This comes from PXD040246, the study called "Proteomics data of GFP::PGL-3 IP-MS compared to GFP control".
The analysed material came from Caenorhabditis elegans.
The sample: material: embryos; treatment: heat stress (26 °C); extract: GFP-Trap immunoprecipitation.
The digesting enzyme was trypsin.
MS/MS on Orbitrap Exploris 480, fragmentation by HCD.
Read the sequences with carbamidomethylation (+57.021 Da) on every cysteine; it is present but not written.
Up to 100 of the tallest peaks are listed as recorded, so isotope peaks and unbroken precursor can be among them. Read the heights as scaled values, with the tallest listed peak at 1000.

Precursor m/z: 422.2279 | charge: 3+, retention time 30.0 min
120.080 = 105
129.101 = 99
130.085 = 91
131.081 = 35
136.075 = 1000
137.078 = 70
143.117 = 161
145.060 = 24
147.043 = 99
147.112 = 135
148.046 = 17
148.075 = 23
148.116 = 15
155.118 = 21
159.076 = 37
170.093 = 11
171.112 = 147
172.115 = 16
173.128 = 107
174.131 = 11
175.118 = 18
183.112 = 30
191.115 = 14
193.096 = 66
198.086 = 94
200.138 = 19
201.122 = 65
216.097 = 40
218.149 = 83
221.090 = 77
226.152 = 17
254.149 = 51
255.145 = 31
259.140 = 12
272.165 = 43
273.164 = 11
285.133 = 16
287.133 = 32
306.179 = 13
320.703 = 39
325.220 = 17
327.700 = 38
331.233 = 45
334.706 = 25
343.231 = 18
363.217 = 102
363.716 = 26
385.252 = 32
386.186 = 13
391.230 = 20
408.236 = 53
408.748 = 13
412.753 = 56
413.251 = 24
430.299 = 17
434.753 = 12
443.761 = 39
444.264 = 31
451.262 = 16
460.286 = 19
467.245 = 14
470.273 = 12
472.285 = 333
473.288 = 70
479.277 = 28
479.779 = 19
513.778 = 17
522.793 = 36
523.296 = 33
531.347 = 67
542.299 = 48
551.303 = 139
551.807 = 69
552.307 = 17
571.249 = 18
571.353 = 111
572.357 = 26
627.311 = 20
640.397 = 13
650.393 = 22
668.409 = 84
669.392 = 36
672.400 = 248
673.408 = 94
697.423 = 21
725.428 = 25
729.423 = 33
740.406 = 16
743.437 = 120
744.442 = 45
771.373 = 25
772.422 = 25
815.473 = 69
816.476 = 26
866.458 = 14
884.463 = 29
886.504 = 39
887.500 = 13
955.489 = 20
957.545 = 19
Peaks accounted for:
  147.112 y1
  218.149 y2
  331.233 y3
  430.299 y4
  531.347 y5
  668.409 y6
  334.706 y6++
  815.473 y7
  408.236 y7++
  886.504 y8
  443.761 y8++
  957.545 y9
  479.277 y9++
  522.793 y10++
  551.303 y11++
  221.090 b2
  129.101 y1-H2O
  130.085 y1-NH3
  200.138 y2-H2O
  201.122 y2-NH3
  650.393 y6-H2O
  434.753 y8-H2O++
  470.273 y9-H2O++
  542.299 y11-H2O++
  193.096 a2
  131.081 internal SA-CO
  145.060 internal GS
  159.076 internal SA
  198.086 internal GSA-H2O
  216.097 internal GSA
  285.133 internal FH
  287.133 internal GSAA
  451.262 internal HTVL
  120.080 immonium F
  136.075 immonium Y
  137.078 immonium Y isotope
  148.116 y1 isotope
  444.264 y8++ isotope
  479.779 y9++ isotope
  523.296 y10++ isotope
  551.807 y11++ isotope
  552.307 y11++ 2nd isotope
  816.476 y7 isotope
  887.500 y8 isotope
Ranking: {"YGSAAFHTVLAK": "99%"}
Modified residues: none; Molecular formula: C59H89N15O16; Calculated mass: 1263.6612 Da; Backbone bonds with an ion: 11 of 11; Source protein: Conserved Edge Expressed protein (cee-1, Q19824); Protein positions: 141-152; Protein's organism: Caenorhabditis elegans; Order taken from the database: none